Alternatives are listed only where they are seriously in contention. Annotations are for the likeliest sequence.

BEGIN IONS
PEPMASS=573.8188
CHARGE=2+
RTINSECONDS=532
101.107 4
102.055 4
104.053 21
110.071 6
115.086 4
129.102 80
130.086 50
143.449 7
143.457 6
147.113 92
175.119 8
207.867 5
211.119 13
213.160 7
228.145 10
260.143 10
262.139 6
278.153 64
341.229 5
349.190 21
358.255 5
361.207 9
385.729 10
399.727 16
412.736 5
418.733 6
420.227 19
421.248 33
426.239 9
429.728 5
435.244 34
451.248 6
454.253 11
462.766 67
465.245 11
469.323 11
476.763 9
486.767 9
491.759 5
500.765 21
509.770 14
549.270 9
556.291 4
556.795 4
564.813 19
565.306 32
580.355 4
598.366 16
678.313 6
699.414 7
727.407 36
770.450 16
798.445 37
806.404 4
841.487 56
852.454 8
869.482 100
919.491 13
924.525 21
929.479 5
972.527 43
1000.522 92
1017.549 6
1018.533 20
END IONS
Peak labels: y1 +K 147.113 | y2 +M 278.153 | y3 +A 349.190 | y4 +A 420.227 | y5 +E 549.270 | y6 +E 678.313 | y7 +K 806.404 | y8 +L 919.491 | b2 +AR 228.145 | b3 +L 341.229 | b4 +K 469.323 | b5 +E 598.366 | b6 +E 727.407 | b7 +A 798.445 | b7(2+) 399.727 | b8 +A 869.482 | b8(2+) 435.244 | b9 +M 1000.522 | b9(2+) 500.765 | y1-H2O 129.102 | y1-NH3 130.086 | y2-H2O 260.143 | y8-H2O(2+) 451.248 | b2-NH3 211.119 | b5-H2O 580.355 | b8-NH3 852.454 | b8-H2O(2+) 426.239 | b9-H2O(2+) 491.759 | a6 699.414 | a7 770.450 | a8 841.487 | a9 972.527 | precursor-H2O(2+) 564.813 | precursor-NH3(2+) 565.306 | immonium K 101.107 | immonium E 102.055 | immonium M 104.053
Peptide matches:
#1 ARLKEEAAMK (firm)
Molecular formula: C48H87N15O15S
Monoisotopic mass: 1145.6227 Da
Mass error: +0.3 ppm
Explained intensity: 77%
Backbone bonds with an ion: 8 of 9
Neutral mass: 1145.623 Da
Stretches of unproven order: A1-R2

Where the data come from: Sample origin: Homo sapiens. Experimental condition: material: right atrium biopsy; clinical group: mitral valve regurgitation; fraction: 1. Digested with trypsin. The instrument in this experiment was Q Exactive; ions were fragmented by HCD.